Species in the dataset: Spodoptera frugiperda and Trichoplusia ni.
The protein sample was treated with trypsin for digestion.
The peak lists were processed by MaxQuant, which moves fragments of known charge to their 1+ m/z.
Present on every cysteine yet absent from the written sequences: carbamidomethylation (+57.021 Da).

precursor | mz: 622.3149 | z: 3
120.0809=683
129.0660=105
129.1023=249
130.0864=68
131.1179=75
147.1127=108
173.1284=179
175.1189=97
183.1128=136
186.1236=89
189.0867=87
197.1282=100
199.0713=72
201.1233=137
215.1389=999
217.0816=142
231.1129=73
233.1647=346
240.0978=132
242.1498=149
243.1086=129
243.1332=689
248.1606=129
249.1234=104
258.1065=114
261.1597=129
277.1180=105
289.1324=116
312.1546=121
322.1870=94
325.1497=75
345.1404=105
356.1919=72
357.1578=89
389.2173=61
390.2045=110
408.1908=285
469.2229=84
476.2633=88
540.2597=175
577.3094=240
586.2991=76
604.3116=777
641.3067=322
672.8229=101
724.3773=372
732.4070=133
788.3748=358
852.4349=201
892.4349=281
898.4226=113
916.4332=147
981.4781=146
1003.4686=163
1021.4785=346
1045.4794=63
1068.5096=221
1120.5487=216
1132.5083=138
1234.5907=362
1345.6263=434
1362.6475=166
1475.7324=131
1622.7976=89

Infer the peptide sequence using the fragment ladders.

Given a precursor m/z of 622.3149 and a charge of 3+, the neutral mass equals 1863.923 Da.

The y-ion series, read from the C-terminus, with a start of 19.018 (water plus a proton):
y1 147.1127: +128.0949 = K
y2 248.1606: +101.0479 = T
y3 408.1908: +160.0302 = C(+57.02)
y5 604.3116: +196.1208 = possibly P + V
y6 732.4070: +128.0954 = K
y7 892.4349: +160.0279 = C(+57.02)
y8 1021.4785: +129.0436 = E
y9 1120.5487: +99.0702 = V
y10 1234.5907: +114.0420 = N
y11 1362.6475: +128.0568 = Q
y12 1475.7324: +113.0849 = L/I
y13 1622.7976: +147.0652 = F
Difference between MH+ and the last y ion: 242.13 = possibly E + L/I, or K + N

The b ions, taken from the N-terminus, build up from a proton (1.007):
b2 243.1332: +242.1259 = possibly E + L/I, or K + N
b3 390.2045: +147.0713 = F

The steps fix [242.1259 Da]FLQNVECK[196.1208 Da]CTK, where a mass stands for residues that they leave open. I and L are not distinguished.

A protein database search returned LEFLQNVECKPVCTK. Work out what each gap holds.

Gap 242.1259 -> LE (242.127)
Gap 196.1208 -> PV (196.121)
Its calculated mass is 1863.922 Da, and the precursor gives 1863.923.

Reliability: very high, 99%
Peak assignments: y1+ at 147.1127, y2+ at 248.1606, y3+ at 408.1908, y5+ at 604.3116, y6+ at 732.4070, y7+ at 892.4349, y8+ at 1021.4785, y9+ at 1120.5487, y10+ at 1234.5907, y11+ at 1362.6475, y12+ at 1475.7324, y13+ at 1622.7976, b2+ at 243.1332, b3+ at 390.2045, y1-H2O+ at 129.1023, y1-NH3+ at 130.0864, y5-H2O+ at 586.2991, y8-H2O+ at 1003.4686, y11-NH3+ at 1345.6263, y11-H2O++ at 672.8229, a2+ at 215.1389, int. PV at 197.1282, int. FL-CO at 233.1647, int. LQ at 242.1498, int. QN at 243.1086, int. EF-CO at 249.1234, int. FL at 261.1597, int. EF at 277.1180, int. CK at 289.1324, int. LQN at 356.1919, int. PVC at 357.1578, int. FLQ at 389.2173, F immonium at 120.0809